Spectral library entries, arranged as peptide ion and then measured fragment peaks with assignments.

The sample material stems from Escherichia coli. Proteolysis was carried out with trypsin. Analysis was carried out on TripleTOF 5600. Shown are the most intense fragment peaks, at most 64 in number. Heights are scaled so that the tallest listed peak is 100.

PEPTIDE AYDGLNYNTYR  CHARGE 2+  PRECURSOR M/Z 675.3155
112.047: 64
136.062: 71
137.071: 14
152.054: 100
182.090: 14
207.113: 71 <a2>
235.104: 35 <b2>
286.152: 21
292.097: 14
306.048: 42
330.062: 14
338.185: 21 <y2>
350.134: 28 <b3>
385.094: 14
410.200: 16
439.235: 21 <y3>
456.176: 21
492.252: 28
549.274: 21
553.278: 42 <y4>
657.363: 21
666.323: 23 <p-H2O++>
716.342: 80 <y5>
817.473: 21
830.390: 92 <y6>
830.436: 37
934.511: 16
943.457: 28 <y7>
949.428: 14
950.419: 11
965.439: 14
989.410: 14
995.971: 14
1000.507: 42 <y8>
1097.549: 16
1115.480: 28
1115.532: 57 <y9>
1115.591: 37
Match probability: 99%